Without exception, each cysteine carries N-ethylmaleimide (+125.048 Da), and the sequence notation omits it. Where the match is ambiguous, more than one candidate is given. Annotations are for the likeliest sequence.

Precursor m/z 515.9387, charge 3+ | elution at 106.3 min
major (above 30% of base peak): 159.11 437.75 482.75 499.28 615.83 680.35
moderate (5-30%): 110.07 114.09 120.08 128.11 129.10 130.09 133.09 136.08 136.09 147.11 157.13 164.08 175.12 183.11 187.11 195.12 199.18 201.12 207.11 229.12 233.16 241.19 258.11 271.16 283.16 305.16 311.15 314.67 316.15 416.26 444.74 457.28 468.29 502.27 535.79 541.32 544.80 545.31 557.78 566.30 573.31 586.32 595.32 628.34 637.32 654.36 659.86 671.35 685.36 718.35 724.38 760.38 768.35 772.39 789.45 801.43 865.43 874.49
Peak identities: imm. F at 120.08, a2 at 159.11, y1 at 175.12, b2 at 187.11, b3 at 316.15, y7^2 at 437.75, y8^2 at 502.27, y9-NH3^2 at 557.78, y9^2 at 566.30, y10^2 at 615.83, y11-H2O^2 at 671.35, y11^2 at 680.35, y7 at 874.49
First choice: SVEVQEPGFELRR
P(correct): 0.99
Alternative assignments: -
Molecular formula: C67H108N20O22; From protein: Teneurin-m (Ten-m, O61307); Residues: 2002-2014; Protein's organism: Drosophila melanogaster; Measured neutral mass: 1544.794 Da; Order taken from the database: S1-V2, P7-R12

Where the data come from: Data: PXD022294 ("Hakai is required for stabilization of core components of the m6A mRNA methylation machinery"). The sample material stems from Drosophila melanogaster. The sample: strain: S2R+; material: cells; genotype: control knockdown (lacZ dsRNA). Cleaved with trypsin. Acquisition details: instrument Q Exactive Plus, fragmentation HCD.